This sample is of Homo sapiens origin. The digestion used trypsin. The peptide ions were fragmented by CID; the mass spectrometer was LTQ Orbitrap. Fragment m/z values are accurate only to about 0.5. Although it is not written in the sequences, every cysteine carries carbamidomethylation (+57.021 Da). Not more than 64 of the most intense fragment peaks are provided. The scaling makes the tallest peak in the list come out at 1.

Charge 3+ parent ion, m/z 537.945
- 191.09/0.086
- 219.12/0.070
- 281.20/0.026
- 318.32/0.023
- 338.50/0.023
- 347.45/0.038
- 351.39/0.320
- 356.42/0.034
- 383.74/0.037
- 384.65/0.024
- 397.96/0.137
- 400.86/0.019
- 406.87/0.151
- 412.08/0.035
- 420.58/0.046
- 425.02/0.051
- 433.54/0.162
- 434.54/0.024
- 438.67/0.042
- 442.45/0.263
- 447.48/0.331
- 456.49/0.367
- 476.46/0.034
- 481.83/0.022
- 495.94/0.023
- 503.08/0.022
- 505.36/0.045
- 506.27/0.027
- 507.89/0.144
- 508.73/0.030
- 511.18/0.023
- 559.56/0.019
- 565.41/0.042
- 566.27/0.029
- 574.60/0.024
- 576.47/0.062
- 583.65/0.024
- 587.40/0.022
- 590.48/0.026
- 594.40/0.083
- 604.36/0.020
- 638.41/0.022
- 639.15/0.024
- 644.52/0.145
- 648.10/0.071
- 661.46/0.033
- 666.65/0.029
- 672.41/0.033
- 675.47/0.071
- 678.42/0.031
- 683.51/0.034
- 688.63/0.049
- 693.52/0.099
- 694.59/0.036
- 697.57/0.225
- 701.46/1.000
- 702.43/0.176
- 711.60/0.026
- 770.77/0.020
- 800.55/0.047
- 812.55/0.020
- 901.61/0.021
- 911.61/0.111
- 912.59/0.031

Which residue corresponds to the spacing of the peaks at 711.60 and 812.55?
They sit 100.95 apart, and that matches threonine (T) (residue mass 101.05).

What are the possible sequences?
AFVKHQTVPQNTGGK, 0.99

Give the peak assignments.
y(5): 476.46
y(6): 604.36
y(7): 701.46
y(7)++: 351.39
y(8): 800.55
y(9): 901.61
y(12)++: 648.10
y(13)++: 697.57
b(2): 219.12
b(3): 318.32
b(6): 711.60
b(7): 812.55
b(7)++: 406.87
b(8): 911.61
b(8)++: 456.49
y(9)-H2O++: 442.45
b(5)-H2O: 565.41
b(6)-H2O: 693.52
b(7)-H2O++: 397.96
b(8)-H2O++: 447.48
a(2): 191.09
b(6)-H2O isotope: 694.59
y(7) isotope: 702.43
b(8) isotope: 912.59

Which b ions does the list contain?
b2, b3, b6, b7 and b8.

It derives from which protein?
Serotransferrin (TF, P02787), residues 550 to 564.